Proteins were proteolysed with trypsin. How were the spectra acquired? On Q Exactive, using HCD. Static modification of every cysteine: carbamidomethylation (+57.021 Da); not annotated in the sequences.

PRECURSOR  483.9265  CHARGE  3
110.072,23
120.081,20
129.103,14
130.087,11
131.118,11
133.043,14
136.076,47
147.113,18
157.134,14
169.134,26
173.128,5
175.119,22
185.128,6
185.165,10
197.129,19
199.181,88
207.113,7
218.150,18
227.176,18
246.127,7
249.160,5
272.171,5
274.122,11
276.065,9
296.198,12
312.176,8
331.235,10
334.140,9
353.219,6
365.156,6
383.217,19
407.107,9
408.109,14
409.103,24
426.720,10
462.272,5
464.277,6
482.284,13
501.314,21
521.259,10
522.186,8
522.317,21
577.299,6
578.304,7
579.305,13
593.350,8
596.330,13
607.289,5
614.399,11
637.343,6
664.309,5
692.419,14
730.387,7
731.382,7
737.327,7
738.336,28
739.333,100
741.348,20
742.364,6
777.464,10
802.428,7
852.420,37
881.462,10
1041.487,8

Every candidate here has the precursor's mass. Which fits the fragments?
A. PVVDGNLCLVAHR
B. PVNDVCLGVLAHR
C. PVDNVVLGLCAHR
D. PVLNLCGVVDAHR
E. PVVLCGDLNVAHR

E (PVVLCGDLNVAHR). Match counts for b and y ions: 6 for A, 4 for B, 4 for C, 4 for D and 11 for E.

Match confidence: almost certain
What each peak is: y1 at 175.119, y2 at 312.176, y3 at 383.217, y4 at 482.284, y5 at 596.330, y8 at 881.462, y9 at 1041.487, y9++ at 521.259, b2 at 197.129, b3 at 296.198, b7 at 741.348, y4-H2O at 464.277, y5-NH3 at 579.305, a2 at 169.134, imm. H at 110.072, imm. C(cam) at 133.043